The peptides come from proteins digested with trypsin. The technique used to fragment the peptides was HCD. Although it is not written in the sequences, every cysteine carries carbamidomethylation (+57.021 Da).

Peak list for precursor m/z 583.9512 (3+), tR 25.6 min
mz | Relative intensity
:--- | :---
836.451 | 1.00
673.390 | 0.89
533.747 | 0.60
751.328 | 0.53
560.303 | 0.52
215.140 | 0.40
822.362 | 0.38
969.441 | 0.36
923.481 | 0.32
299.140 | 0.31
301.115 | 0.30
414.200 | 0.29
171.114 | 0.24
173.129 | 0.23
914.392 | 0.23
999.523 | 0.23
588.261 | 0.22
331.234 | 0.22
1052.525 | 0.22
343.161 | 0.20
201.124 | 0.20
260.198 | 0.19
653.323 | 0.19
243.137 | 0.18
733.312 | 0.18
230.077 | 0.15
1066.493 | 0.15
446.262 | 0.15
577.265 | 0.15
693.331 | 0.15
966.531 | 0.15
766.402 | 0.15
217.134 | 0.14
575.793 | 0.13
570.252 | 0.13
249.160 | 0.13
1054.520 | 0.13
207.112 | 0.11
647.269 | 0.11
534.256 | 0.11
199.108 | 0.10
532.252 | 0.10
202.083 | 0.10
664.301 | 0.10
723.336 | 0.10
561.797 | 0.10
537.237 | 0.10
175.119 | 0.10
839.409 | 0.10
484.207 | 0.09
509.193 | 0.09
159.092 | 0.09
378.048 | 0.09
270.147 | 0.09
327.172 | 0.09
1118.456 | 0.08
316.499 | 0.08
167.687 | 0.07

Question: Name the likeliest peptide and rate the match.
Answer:
1) NKEESYYYINDAIK, 99%

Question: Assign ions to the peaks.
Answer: {"260.198": "y2", "331.234": "y3", "446.262": "y4", "560.303": "y5", "673.390": "y6", "836.451": "y7", "999.523": "y8", "588.261": "b5", "751.328": "b6", "914.392": "b7", "484.207": "b4-NH3", "570.252": "b5-H2O", "733.312": "b6-H2O", "723.336": "a6", "301.115": "internal-NDA", "343.161": "internal-IND", "414.200": "internal-INDA", "509.193": "internal-EESY"}

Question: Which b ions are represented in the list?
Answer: b5, b6 and b7.

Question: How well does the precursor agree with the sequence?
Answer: The computed m/z is 583.9492; the error is therefore +3.4 ppm.